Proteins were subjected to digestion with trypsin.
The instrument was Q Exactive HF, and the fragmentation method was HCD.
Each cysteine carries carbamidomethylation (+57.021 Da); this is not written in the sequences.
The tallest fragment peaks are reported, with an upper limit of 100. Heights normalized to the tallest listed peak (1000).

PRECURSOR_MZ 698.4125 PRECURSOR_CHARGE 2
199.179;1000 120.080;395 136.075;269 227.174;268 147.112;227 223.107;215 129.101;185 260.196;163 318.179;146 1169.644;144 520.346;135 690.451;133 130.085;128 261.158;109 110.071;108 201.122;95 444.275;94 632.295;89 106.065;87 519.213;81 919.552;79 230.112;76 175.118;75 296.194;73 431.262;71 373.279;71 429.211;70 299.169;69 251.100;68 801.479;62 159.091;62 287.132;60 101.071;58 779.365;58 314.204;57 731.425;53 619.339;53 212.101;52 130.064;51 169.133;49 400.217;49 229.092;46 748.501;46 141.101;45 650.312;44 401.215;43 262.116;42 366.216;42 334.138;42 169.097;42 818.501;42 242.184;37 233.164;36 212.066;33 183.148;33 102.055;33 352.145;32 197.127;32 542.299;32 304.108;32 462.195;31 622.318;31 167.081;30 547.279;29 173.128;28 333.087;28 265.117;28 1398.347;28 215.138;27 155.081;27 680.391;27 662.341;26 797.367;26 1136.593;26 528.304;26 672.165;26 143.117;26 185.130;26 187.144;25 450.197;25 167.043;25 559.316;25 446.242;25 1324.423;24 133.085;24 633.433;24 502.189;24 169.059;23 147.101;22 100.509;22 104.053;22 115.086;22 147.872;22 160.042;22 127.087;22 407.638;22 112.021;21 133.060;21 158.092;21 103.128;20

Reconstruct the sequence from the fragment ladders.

For the precursor at m/z 698.4125 in charge state 2+, the neutral mass is 1394.810 Da.

Start at 19.018 (water plus a proton) and follow the y series from the C-terminus:
y1 147.112: +128.094 = K
y2 260.196: +113.084 = L/I
y3 373.279: +113.083 = L/I
y4 520.346: +147.067 = F
y5 633.433: +113.087 = L/I
y6 690.451: +57.018 = G
y7 818.501: +128.050 = Q
y8 919.552: +101.051 = T
y10 1169.644: +250.092 = a gap, perhaps S + Y
Interval from the last y ion to the full peptide (MH+): 226.17 = tentatively L/I + L/I

The b-ion series, read from the N-terminus, with a start of 1.007 (one proton):
b2 227.174: +226.167 = tentatively L/I + L/I
b3 314.204: +87.030 = S

Between the cleavages of b 314.204 and y 919.552, by the precursor mass: 163.07 = Y

So far the sequence reads [226.167]SYTQGLFLLK, with masses in place of the unread parts. L = Leu or Ile.

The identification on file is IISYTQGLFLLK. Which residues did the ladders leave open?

226.167: II, 226.168 by calculation
The whole peptide comes to 1394.817 Da, against 1394.810 measured.

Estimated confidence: 90%
Fragment annotation:
* 147.112 = y1
* 260.196 = y2
* 373.279 = y3
* 520.346 = y4
* 633.433 = y5
* 690.451 = y6
* 818.501 = y7
* 919.552 = y8
* 1169.644 = y10
* 227.174 = b2
* 314.204 = b3
* 129.101 = y1-H2O
* 130.085 = y1-NH3
* 242.184 = y2-H2O
* 801.479 = y7-NH3
* 296.194 = b3-H2O
* 199.179 = a2
* 173.128 = internal-IS-CO
* 201.122 = internal-IS
* 212.101 = internal-TQ-H2O
* 223.107 = internal-SY-CO
* 230.112 = internal-TQ
* 233.164 = internal-LF-CO
* 251.100 = internal-SY
* 261.158 = internal-LF
* 265.117 = internal-YT
* 287.132 = internal-TQG
* 299.169 = internal-QGL
* 318.179 = internal-GLF
* 334.138 = internal-SYT-H2O
* 352.145 = internal-SYT
* 400.217 = internal-TQGL
* 431.262 = internal-GLFL
* 450.197 = internal-YTQG
* 101.071 = Imm-Q
* 120.080 = Imm-F
* 136.075 = Imm-Y